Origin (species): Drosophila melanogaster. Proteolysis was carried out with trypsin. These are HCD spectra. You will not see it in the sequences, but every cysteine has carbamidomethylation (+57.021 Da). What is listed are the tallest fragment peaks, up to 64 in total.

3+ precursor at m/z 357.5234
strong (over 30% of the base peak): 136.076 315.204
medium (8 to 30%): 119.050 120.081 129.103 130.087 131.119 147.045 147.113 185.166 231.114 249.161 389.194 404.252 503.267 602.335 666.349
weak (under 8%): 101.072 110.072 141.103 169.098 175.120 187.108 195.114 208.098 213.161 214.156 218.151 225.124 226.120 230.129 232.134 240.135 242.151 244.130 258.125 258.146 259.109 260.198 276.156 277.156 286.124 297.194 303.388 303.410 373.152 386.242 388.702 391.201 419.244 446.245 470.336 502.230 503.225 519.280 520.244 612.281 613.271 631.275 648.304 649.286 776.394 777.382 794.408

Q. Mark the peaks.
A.
ion	m/z
imm Q	101.072
imm F	120.081
y1-H2O	129.103
y1-NH3	130.087
imm Y	136.076
y1	147.113
int. IQ-CO	214.156
int. IQ	242.151
int. DK	244.130
a2	249.161
y2-H2O	258.146
y2	276.156
b2	277.156
y3-H2O	386.242
y6-H2O²⁺	388.702
int. FDK	391.201
y3	404.252
y4	519.280
int. FDKE	520.244
y5	666.349
y6-H2O	776.394
y6	794.408

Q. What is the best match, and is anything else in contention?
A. YIQFDKEK
Posterior probability: 99%

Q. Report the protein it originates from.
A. CG16985 protein (BcDNA:RE30174, Q9VZZ6), residues 139 to 146.

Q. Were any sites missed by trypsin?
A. 1 altogether: after K6.

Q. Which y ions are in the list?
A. y1, y2, y3, y4, y5 and y6.

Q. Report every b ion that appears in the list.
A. b2.